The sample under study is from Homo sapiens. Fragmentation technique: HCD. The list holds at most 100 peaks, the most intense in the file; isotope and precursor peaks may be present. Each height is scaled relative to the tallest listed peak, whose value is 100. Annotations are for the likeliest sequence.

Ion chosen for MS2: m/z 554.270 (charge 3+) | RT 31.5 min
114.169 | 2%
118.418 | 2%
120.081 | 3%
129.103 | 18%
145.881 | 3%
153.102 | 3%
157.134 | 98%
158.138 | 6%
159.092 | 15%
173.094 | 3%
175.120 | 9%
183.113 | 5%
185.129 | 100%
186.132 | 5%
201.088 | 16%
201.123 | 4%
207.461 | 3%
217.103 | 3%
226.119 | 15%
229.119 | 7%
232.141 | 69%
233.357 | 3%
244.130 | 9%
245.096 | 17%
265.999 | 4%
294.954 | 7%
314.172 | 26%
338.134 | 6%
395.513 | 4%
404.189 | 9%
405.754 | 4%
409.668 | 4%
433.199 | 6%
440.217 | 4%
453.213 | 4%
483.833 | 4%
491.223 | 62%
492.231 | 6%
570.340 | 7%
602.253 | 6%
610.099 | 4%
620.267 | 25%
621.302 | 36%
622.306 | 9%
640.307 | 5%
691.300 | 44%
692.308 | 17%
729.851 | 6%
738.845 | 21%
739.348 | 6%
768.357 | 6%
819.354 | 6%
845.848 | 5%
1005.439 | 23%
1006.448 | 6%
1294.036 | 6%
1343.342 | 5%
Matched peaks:
* 175.120 = y1
* 232.141 = y2
* 404.189 = y4
* 491.223 = y5
* 620.267 = y6
* 691.300 = y7
* 819.354 = y8
* 1005.439 = y9
* 738.845 = y13++
* 185.129 = b2
* 314.172 = b3
* 602.253 = y6-H2O
* 157.134 = a2
* 173.094 = int. AE-CO
* 201.088 = int. AE
* 201.123 = int. EV-CO
* 229.119 = int. EV
* 244.130 = int. DK
* 159.092 = W immonium
* 158.138 = a2 13C
* 186.132 = b2 13C
* 492.231 = y5 13C
* 692.308 = y7 13C
* 739.348 = y13++ 13C
* 1006.448 = y9 13C
Best match: LAEVDKWQAESGDGR
Conf.: 99%
Modified residues: none; Formula: C70H109N21O26; Calculated mass: 1659.7853 Da; Cleavages seen: 10 of 14; Protein's organism: Homo sapiens; Order not fixed by the main ion series: L1-A2, V4-K6, G12-D13